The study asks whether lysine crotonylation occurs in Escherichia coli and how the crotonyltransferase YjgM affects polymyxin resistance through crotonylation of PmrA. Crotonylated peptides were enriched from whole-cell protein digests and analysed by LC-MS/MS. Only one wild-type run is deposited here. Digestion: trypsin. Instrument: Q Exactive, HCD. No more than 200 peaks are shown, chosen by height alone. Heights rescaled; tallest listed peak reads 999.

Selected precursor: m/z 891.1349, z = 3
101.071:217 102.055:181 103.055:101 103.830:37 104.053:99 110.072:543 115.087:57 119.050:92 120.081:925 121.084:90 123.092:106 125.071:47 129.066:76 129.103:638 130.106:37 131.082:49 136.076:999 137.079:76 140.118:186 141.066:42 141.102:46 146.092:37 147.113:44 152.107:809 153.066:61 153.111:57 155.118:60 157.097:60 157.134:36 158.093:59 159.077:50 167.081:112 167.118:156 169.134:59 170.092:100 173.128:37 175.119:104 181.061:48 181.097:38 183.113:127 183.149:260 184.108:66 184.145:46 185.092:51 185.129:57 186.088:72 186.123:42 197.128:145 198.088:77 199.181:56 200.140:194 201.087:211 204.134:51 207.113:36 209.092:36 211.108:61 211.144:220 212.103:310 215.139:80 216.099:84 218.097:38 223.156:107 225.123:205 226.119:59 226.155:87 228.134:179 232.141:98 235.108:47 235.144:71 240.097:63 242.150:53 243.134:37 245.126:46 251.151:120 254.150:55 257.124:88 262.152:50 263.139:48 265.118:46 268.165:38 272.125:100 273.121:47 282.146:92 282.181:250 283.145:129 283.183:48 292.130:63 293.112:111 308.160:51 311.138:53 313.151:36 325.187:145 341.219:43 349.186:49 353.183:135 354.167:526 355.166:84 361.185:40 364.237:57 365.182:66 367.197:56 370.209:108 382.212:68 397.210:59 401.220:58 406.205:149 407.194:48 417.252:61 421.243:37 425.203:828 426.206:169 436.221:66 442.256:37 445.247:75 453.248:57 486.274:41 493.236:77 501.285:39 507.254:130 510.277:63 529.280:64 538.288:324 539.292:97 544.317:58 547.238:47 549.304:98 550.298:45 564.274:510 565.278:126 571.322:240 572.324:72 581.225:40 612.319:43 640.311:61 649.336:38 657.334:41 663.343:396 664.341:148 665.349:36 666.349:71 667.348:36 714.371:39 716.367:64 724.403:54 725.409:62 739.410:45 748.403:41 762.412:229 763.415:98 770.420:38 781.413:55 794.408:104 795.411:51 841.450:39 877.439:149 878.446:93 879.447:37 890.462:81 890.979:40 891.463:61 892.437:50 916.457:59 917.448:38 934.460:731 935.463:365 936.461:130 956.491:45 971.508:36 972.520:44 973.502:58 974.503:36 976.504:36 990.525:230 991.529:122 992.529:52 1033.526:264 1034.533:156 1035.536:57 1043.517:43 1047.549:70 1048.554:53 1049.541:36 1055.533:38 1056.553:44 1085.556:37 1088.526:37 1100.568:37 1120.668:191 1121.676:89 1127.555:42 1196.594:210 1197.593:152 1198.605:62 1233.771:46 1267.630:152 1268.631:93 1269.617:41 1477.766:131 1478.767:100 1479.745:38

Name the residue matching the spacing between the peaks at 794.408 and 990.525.
The step is 196.117; lysine (K) with crotonylation has residue mass 196.121 and matches it.

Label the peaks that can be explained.
  175.119 y1 +R
  262.152 y2 +S
  349.186 y3 +S
  406.205 y4 +G
  507.254 y5 +T
  564.274 y6 +G
  663.343 y7 +V
  762.412 y8 +V
  877.439 y9 +D
  934.460 y10 +G
  1033.526 y11 +V
  1196.594 y12 +Y
  1267.630 y13 +A
  1477.766 y15 +PL
  225.123 b2 +(pyro)-QI
  354.167 b3 +E
  425.203 b4 +A
  538.288 b5 +L
  666.349 b6 +Q
  794.408 b7 +Q
  990.525 b8 +K(cr)
  1047.549 b9 +G
  158.093 y1-NH3
  245.126 y2-NH3
  916.457 y10-H2O
  207.113 b2-H2O
  407.194 b4-H2O
  972.520 b8-H2O
  973.502 b8-NH3
  197.128 a2
  397.210 a4
  129.103 internal-VG-CO
  131.082 internal-GT-CO
  141.066 internal-GT-H2O
  157.097 internal-VG
  157.134 internal-AL-CO
  159.077 internal-GT
  183.149 internal-PL-CO
  185.129 internal-AL
  198.088 internal-GTG-H2O
  201.087 internal-EA
  211.144 internal-PL
  215.139 internal-IE-CO
  216.099 internal-GTG
  226.155 internal-K(cr)G-CO
  235.108 internal-AY
  235.144 internal-YV-CO
  242.150 internal-LQ
  243.134 internal-IE
  254.150 internal-K(cr)G
  257.124 internal-QQ
  263.139 internal-YV
  272.125 internal-VGD
  282.181 internal-PLA
  325.187 internal-QK(cr)
  370.209 internal-LQQ
  382.212 internal-QK(cr)G
  401.220 internal-K(cr)GF
  445.247 internal-PLAY
  453.248 internal-QQK(cr)
  529.280 internal-QK(cr)GF
  544.317 internal-PLAYV
  101.071 imm(Q)
  102.055 imm(E)
  120.081 imm(F)
  136.076 imm(Y)
  121.084 imm(F) iso1
  130.106 internal-VG-CO iso1
  137.079 imm(Y) iso1
  283.183 internal-PLA iso1
  426.206 b4 iso1
  539.292 b5 iso1
  565.278 y6 iso1
  664.341 y7 iso1
  665.349 y7 iso2
  667.348 b6 iso1
  763.415 y8 iso1
  795.411 b7 iso1
  878.446 y9 iso1
  879.447 y9 iso2
  935.463 y10 iso1
  936.461 y10 iso2
  974.503 b8-NH3 iso1
  991.529 b8 iso1
  992.529 b8 iso2
  1034.533 y11 iso1
  1035.536 y11 iso2
  1048.554 b9 iso1
  1197.593 y12 iso1
  1198.605 y12 iso2
  1268.631 y13 iso1
  1478.767 y15 iso1

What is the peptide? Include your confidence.
(pyro)-QIEALQQK(cr)GFPLAYVGDVVGTGSSR
How sure: probable, 90%